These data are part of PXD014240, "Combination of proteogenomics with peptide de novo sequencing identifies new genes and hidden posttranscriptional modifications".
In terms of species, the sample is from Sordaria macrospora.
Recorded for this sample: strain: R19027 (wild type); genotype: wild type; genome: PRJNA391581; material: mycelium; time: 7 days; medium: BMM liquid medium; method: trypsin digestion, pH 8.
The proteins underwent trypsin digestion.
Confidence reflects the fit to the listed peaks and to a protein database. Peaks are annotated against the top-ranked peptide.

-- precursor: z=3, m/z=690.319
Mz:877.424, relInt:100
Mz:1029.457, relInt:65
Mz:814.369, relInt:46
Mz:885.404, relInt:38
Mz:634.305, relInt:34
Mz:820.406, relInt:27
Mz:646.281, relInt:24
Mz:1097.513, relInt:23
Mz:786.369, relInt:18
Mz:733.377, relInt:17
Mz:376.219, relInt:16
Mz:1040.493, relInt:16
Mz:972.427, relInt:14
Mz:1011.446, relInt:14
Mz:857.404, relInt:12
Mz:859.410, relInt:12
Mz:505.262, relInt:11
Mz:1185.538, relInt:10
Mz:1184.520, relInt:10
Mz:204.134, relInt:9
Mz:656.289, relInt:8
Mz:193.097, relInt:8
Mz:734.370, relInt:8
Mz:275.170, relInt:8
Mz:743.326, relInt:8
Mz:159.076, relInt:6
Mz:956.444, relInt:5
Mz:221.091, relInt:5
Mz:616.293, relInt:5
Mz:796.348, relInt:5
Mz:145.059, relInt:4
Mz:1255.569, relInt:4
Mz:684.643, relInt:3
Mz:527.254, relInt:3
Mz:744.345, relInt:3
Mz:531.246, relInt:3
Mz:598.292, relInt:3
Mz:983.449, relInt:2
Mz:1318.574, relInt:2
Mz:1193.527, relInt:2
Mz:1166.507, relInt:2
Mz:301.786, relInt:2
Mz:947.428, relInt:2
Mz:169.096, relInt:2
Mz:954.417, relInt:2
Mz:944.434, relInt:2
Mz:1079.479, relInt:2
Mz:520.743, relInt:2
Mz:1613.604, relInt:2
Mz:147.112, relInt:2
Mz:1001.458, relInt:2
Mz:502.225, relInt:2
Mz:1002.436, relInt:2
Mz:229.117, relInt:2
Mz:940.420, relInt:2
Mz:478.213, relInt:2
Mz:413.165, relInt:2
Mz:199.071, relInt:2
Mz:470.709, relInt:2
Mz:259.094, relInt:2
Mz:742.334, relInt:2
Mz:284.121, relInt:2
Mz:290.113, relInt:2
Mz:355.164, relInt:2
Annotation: y1 = 147.11 | y2 = 204.13 | y3 = 275.17 | y4 = 376.22 | y5 = 505.26 | y6 = 634.31 | y7 = 733.38 | y8 = 820.41 | y9 = 877.42 | y10 = 1040.49 | y10^2 = 520.74 | y11 = 1097.51 | y12 = 1184.52 | y13 = 1255.57 | b2 = 159.08 | b5 = 531.25 | b6 = 646.28 | b7 = 743.33 | b8 = 814.37 | b9 = 885.40 | b10 = 972.43 | b11 = 1029.46 | y6-H2O = 616.29 | y9-H2O = 859.41 | y19-NH3^2 = 947.43 | b8-H2O = 796.35 | b10-H2O = 954.42 | b10-NH3^2 = 478.21 | b11-H2O = 1011.45 | b14-H2O = 1318.57 | a8 = 786.37 | a9 = 857.40 | a11 = 1001.46 | p-NH3^3 = 684.64 | internal SG = 145.06 | internal PA = 169.10 | internal GY-CO = 193.10 | internal GY = 221.09 | internal VE = 229.12 | internal EE = 259.09 | internal DPA = 284.12
What it could be:
#1 ASESRDPAASGYGSVEETAGK, probability 0.99
Modifications: none
Molecular formula: C84H133N25O36
Backbone bonds with an ion: 17 of 20
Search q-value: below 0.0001
From protein: Uncharacterized protein (SMACR_03041, A0A8S8ZVW5)
Position in protein: 67-87
Taxon: Sordaria macrospora
Order not shown by the fragments: A1-S2, E3-R5